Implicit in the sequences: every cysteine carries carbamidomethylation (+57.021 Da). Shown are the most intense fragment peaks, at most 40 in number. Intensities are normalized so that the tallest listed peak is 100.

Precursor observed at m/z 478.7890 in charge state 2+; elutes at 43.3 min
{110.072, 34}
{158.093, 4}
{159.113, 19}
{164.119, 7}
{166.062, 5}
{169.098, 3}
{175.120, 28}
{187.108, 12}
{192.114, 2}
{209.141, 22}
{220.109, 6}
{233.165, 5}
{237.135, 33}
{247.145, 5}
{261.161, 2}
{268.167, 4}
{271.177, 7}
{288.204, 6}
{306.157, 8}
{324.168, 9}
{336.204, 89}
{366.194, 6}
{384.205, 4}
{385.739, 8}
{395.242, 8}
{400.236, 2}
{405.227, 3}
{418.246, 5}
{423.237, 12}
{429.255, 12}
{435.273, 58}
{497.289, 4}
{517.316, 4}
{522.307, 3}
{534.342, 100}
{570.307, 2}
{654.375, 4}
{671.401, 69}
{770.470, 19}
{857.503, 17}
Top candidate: VSVHVFIR, almost certain, 99%
Molecular formula: C45H73N13O10 | Calculated monoisotopic mass: 955.5603 Da | Error: +3.2 ppm | Matched intensity: 95% | Backbone bonds with an ion: 7 of 7 | Protein match: 2-phosphoxylose phosphatase 1 (PXYLP1, Q8TE99) | Organism: Homo sapiens | Stretches of unproven order: none
Fragment annotation: 110.072 -> imm. H, 158.093 -> y1-NH3, 159.113 -> a2, 169.098 -> b2-H2O, 175.120 -> y1, 187.108 -> b2, 209.141 -> int VH-CO, 233.165 -> int FI-CO, 237.135 -> int VH, 247.145 -> int VF, 261.161 -> int FI, 268.167 -> b3-H2O, 271.177 -> y2-NH3, 288.204 -> y2, 306.157 -> int SVH-H2O, 324.168 -> int SVH, 336.204 -> y5²⁺, 384.205 -> int HVF, 385.739 -> y6²⁺, 395.242 -> a4, 405.227 -> b4-H2O, 418.246 -> y3-NH3, 423.237 -> b4, 429.255 -> y7²⁺, 435.273 -> y3, 497.289 -> int HVFI, 517.316 -> y4-NH3, 522.307 -> b5, 534.342 -> y4, 654.375 -> y5-NH3, 671.401 -> y5, 770.470 -> y6, 857.503 -> y7

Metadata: The sample under study is from Homo sapiens. Which fragmentation method? HCD.